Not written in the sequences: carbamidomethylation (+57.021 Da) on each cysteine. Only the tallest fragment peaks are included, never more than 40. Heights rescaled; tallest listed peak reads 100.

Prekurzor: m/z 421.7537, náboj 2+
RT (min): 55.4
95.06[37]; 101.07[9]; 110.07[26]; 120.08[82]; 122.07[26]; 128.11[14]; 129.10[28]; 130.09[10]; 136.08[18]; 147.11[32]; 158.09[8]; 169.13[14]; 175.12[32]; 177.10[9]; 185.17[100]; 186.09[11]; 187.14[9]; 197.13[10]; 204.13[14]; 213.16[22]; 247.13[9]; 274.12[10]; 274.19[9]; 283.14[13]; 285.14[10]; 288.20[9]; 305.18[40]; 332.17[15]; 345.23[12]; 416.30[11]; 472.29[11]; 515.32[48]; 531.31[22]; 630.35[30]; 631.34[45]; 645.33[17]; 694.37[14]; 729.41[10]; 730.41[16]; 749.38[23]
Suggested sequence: LVDPITGK
Conf.: 0.99
Modified residues: none; Chemical formula: C38H67N9O12; Calculated monoisotopic mass: 841.4909 Da; Bonds covered: 6 of 7; Stretches of unproven order: P4-I5
Fragment matches: 129.10: y1-H2O | 130.09: y1-NH3 | 147.11: y1 | 185.17: a2 | 204.13: y2 | 213.16: b2 | 305.18: y3 | 515.32: y5 | 630.35: y6 | 729.41: y7

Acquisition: Organism(s): Bombyx mori. Experimental condition: material: whole animal; time: pupa, day 3 post-pupation; stage: pupa. The digestion used trypsin. Precursors were fragmented using HCD; instrument: Orbitrap Exploris 480.